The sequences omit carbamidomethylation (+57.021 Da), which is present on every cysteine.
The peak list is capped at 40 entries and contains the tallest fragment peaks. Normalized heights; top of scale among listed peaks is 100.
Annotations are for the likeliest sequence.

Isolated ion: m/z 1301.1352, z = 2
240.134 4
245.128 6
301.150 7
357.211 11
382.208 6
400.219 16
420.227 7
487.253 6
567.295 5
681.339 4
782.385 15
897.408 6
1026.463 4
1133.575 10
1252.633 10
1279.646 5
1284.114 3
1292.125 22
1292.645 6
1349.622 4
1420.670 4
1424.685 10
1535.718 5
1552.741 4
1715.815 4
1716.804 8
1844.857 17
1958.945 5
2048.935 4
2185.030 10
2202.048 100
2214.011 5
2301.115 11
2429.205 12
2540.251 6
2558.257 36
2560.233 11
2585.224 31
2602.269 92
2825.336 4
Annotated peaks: 420.227 y3, 567.295 y4, 681.339 y5, 782.385 y6, 897.408 y7, 1252.633 y10, 1424.685 y12, 1552.741 y13, 1715.815 y14, 1844.857 y15, 2202.048 y18, 2301.115 y19, 2429.205 y20, 301.150 b2, 400.219 b3, 1535.718 y13-NH3, 2185.030 y18-NH3, 382.208 b3-H2O, 1292.125 prec-H2O(2+), 245.128 int PF, 487.253 int PFIE
Potential peptides:
* [Carbamyl]-EKVPFIEYQGDKVQDTNFCIK (85%)
* anything else (15%)
Formula: C116H177N29O37S
Calculated monoisotopic mass: 2600.2581 Da
Error: -0.9 ppm
Intensity explained: 52%
Bond coverage: 13 of 20
Taxon: Nematostella vectensis
Neutral mass: 2600.256 Da

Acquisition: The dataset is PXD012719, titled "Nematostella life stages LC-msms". Source species: Nematostella vectensis. Cleaved with trypsin. Data acquired on Q Exactive. Processing: isotope clusters collapsed and converted to charge 1; other peaks left as measured.